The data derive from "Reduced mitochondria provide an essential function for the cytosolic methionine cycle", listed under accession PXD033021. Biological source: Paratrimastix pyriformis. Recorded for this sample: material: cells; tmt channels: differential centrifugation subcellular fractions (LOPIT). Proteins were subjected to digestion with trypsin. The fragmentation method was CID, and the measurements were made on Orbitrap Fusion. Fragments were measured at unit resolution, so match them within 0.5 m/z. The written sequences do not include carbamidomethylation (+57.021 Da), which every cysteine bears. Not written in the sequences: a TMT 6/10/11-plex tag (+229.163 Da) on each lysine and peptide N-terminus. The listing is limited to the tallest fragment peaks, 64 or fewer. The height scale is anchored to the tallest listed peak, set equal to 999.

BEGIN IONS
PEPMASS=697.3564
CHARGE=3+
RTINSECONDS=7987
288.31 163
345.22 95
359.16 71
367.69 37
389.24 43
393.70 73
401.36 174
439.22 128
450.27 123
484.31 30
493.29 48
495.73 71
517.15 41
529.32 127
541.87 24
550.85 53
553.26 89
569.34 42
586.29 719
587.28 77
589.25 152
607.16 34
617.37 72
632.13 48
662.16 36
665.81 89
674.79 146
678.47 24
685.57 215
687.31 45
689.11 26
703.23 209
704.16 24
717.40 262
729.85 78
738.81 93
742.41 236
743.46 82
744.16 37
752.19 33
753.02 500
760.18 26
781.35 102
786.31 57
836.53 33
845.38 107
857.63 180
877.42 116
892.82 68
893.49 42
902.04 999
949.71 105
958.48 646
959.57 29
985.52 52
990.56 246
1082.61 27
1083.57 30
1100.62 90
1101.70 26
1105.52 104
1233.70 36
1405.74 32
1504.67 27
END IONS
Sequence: DPFQCLDQDGVGQLIR
Confidence: confident, 99%
Alternatives: -
Modifications: only the fixed ones | Calculated mass: 2089.0465 Da | Explained intensity: 86% | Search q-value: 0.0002 | From protein: pyruvate, phosphate dikinase (PAPYR_9710, A0ABQ8UCJ7) | Neutral mass: 2089.047 Da
Annotation: 288.31 is y2; 345.22 is b1; 401.36 is y3; 439.22 is b5++; 484.31 is y9-H2O++; 493.29 is y9++; 529.32 is y4; 541.87 is y10-H2O++; 550.85 is y10++; 553.26 is b7++; 569.34 is y5-NH3; 586.29 is y5; 587.28 is y5 M+1; 589.25 is b3; 617.37 is b8++; 665.81 is b9-H2O++; 674.79 is b9++; 678.47 is y12-H2O++; 685.57 is y6; 687.31 is y12++; 703.23 is b10++; 717.40 is b4; 742.41 is y7; 743.46 is y7 M+1; 753.02 is b11++; 781.35 is b12++; 836.53 is b13-H2O++; 845.38 is b13++; 857.63 is y8; 877.42 is b5; 902.04 is b14++; 949.71 is b15-H2O++; 958.48 is b15++; 985.52 is y9; 990.56 is b6; 1082.61 is y10-H2O; 1083.57 is y10-NH3; 1100.62 is y10; 1101.70 is y10 M+1; 1105.52 is b7; 1233.70 is b8; 1405.74 is b10; 1504.67 is b11